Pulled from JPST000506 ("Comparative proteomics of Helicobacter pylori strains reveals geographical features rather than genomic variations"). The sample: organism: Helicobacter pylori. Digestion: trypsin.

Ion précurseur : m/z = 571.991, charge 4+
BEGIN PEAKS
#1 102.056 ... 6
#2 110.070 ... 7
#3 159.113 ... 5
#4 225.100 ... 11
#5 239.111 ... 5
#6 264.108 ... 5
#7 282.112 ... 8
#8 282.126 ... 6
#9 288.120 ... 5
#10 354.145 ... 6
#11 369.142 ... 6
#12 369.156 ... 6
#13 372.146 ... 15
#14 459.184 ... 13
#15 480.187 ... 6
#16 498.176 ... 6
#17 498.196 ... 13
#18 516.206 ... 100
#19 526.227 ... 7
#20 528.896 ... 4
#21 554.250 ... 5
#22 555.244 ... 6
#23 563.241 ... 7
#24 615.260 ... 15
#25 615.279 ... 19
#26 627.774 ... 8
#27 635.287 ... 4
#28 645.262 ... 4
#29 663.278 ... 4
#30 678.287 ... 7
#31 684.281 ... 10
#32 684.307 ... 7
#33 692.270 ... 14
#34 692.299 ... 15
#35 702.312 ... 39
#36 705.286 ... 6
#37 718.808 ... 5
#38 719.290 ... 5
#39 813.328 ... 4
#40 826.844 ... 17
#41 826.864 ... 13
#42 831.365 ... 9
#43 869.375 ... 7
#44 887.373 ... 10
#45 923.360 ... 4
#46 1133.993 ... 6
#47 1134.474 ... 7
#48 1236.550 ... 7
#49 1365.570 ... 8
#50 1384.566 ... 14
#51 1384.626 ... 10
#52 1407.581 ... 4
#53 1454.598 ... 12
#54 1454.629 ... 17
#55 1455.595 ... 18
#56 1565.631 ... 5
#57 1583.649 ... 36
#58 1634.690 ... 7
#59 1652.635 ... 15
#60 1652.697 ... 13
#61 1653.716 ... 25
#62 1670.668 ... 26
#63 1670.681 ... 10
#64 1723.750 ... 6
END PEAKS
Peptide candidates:
  (+57.02)-TEHTHSHHTEEAESVGSHSE - 65%
  something unlisted - 35%
Measured neutral mass: 2283.935 Da
Peak labels: y3 372.146; y4 459.184; y5 516.206; y6 615.279; y7 702.312; b2 288.120; b4 526.227; b5 663.278; b7 887.373; b9^2 563.241; b10^2 627.774; b11^2 692.299; b12 1454.598; b13 1583.649; b14 1670.681; b18^3 684.281; y3-18 354.145; y5-18 498.196; y7-18 684.307; y8-18 813.328; b5-18 645.262; b7-18 869.375; b9-18^2 554.250; b11-18 1365.570; b12-18^2 718.808; b13-18 1565.631; b14-18 1652.697; b14-18^2 826.844; a5 635.287; int(HS) 225.100; immonium E 102.056; immonium H 110.070; b12 13C 1455.595